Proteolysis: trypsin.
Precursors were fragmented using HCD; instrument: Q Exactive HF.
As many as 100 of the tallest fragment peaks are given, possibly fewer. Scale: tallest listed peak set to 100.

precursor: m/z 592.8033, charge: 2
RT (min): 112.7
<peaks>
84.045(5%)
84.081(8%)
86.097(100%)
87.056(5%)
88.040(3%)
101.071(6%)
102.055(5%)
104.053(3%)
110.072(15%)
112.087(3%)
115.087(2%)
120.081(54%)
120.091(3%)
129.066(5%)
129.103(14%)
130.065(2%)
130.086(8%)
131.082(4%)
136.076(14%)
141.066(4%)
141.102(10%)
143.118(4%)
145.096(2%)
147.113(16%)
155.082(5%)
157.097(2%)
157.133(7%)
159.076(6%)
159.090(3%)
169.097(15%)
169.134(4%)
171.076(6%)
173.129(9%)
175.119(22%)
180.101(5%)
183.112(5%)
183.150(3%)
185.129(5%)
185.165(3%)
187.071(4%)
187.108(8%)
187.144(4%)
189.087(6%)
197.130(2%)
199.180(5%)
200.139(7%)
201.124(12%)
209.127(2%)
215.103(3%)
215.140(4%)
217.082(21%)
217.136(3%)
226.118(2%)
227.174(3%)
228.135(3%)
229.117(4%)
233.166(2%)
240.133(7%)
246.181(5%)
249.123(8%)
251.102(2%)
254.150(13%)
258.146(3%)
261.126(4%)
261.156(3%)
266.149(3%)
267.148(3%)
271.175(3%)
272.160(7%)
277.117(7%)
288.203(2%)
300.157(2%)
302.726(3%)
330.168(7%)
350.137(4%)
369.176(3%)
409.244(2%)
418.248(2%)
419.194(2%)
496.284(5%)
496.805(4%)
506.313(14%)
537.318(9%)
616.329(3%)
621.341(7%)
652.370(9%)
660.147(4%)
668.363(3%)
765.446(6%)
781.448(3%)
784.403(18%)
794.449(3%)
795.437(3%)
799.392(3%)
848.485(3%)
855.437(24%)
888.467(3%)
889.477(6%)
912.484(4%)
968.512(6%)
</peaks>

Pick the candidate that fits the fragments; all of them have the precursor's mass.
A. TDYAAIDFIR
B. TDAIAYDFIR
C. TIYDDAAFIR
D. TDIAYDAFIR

D - TDIAYDAFIR.

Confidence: almost certain
Fragment matches: imm. L/I = 86.10, imm. D = 88.04, imm. R-NH3 = 112.09, imm. F = 120.08, imm. Y = 136.08, int(IA-CO) = 157.13, int(DA-CO) = 159.08, y1 = 175.12, int(IA) = 185.13, int(DA) = 187.07, a2 = 189.09, int(DI-CO) = 201.12, b2 = 217.08, int(DI) = 229.12, y2-NH3 = 271.18, y2 = 288.20, int(DIA) = 300.16, b3 = 330.17, int(AYD) = 350.14, y3-NH3 = 418.25, y4 = 506.31, y5 = 621.34, y6 = 784.40, y7 = 855.44, y8 = 968.51